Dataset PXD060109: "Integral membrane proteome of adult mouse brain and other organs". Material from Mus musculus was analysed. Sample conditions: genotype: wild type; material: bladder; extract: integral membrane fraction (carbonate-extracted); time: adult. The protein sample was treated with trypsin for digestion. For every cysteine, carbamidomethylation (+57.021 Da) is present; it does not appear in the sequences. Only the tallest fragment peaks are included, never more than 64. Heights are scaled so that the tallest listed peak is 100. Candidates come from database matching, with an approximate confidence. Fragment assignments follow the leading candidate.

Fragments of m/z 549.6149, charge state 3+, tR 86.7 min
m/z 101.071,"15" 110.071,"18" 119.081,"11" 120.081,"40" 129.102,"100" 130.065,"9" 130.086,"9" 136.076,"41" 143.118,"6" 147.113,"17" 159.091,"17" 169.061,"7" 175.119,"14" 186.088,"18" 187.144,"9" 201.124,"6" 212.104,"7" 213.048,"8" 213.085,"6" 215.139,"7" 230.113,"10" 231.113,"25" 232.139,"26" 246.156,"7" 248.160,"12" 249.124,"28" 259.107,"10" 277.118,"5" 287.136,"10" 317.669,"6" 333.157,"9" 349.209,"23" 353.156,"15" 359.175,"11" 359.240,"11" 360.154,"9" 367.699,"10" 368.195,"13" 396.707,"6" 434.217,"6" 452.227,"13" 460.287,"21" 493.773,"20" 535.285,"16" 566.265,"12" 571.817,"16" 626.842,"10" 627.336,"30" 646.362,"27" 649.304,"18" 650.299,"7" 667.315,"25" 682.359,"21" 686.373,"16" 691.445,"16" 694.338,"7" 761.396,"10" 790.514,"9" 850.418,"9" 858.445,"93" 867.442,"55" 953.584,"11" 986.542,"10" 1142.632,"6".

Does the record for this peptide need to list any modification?
No, none to report.

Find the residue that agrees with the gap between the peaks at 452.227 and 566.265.
Gap: 114.038 | Match: asparagine (N) | Residue mass: 114.043

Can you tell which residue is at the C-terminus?
Lysine, symbol K.

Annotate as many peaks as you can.
y1 +K 147.113; y2 +T 248.160; y3 +T 349.209; y4 +W 535.285; y5 +F 682.359; y7 +GQ 867.442; y7++ 434.217; b3 +SQH 353.156; b4 +V 452.227; b5 +N 566.265; b6 +T 667.315; y1-H2O 129.102; y1-NH3 130.086; y6-H2O++ 396.707; y7-NH3 850.418; b6-H2O 649.304; b6-NH3 650.299; int. GQF 333.157; Imm-Q 101.071; Imm-H 110.071; Imm-F 120.081; Imm-W 159.091

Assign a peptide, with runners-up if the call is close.
1. SQHVNTLGQFWTTK | 0.99

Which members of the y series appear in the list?
y1, y2, y3, y4, y5 and y7.

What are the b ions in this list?
b3, b4, b5 and b6.

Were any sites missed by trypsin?
None.